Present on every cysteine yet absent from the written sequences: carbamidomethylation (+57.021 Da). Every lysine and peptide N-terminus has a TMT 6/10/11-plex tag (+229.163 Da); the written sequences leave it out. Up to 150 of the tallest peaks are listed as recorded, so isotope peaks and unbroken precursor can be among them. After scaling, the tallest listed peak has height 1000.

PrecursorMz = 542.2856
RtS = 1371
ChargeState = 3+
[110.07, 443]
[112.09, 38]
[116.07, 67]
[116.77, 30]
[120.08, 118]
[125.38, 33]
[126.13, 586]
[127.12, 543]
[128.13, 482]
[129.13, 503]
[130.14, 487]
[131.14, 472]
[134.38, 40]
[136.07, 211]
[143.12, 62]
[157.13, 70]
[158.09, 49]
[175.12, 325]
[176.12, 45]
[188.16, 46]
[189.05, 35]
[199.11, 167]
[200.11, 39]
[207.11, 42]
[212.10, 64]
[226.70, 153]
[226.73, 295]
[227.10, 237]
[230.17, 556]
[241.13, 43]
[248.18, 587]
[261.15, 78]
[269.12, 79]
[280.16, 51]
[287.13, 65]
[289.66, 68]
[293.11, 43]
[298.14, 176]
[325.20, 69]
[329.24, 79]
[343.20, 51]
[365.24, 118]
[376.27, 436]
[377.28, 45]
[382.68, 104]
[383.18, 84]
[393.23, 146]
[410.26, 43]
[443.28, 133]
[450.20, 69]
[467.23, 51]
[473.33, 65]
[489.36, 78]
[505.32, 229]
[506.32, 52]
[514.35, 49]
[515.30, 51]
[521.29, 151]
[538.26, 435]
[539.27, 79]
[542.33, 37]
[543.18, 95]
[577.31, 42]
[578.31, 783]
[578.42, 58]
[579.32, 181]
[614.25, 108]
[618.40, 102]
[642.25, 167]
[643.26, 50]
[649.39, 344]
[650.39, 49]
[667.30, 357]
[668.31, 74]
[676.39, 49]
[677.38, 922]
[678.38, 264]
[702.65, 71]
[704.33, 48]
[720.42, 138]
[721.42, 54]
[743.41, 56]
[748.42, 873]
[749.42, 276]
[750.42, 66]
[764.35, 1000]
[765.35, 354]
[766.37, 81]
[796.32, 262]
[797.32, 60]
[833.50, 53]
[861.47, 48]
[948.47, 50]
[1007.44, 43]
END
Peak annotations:
| m/z | ion |
|---|---|
| 112.09 | imm R-NH3 |
| 126.13 | tag reporter |
| 127.12 | tag reporter |
| 128.13 | tag reporter |
| 129.13 | tag reporter |
| 130.14 | tag reporter |
| 131.14 | tag reporter |
| 136.07 | imm Y |
| 158.09 | y1-NH3 |
| 175.12 | y1 |
| 199.11 | internal-PE-CO |
| 200.11 | internal-PE-CO 13C |
| 227.10 | internal-PE |
| 230.17 | whole tag |
| 287.13 | y2-NH3 |
| 293.11 | internal-YE |
| 298.14 | internal-PEA |
| 365.24 | a1 |
| 382.68 | y6++ |
| 383.18 | y6++ 13C |
| 393.23 | b1 |
| 450.20 | y3-NH3 |
| 467.23 | y3 |
| 521.29 | b2 |
| 538.26 | y4 |
| 539.27 | y4 13C |
| 578.31 | b3 |
| 579.32 | b3 13C |
| 649.39 | a4 |
| 650.39 | a4 13C |
| 667.30 | y5 |
| 668.31 | y5 13C |
| 677.38 | b4 |
| 678.38 | b4 13C |
| 720.42 | a5 |
| 721.42 | a5 13C |
| 748.42 | b5 |
| 749.42 | b5 13C |
| 750.42 | b5 13C2 |
| 764.35 | y6 |
| 765.35 | y6 13C |
| 766.37 | y6 13C2 |
| 948.47 | y8 |
Candidates, best first: {"YQGVAIPEAYER": 0.99}
PTMs: only the fixed ones
Elemental formula: C71[13C]4H114N17[15N]O22
Precursor error: -6.8 ppm
Bonds covered: 10 of 11
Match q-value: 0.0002

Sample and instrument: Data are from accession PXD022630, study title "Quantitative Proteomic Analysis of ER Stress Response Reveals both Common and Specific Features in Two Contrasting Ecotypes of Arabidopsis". Taxon: Arabidopsis thaliana. Sample details: material: whole seedlings. The enzyme used for digestion was trypsin. The fragmentation method was HCD, and the measurements were made on Q Exactive.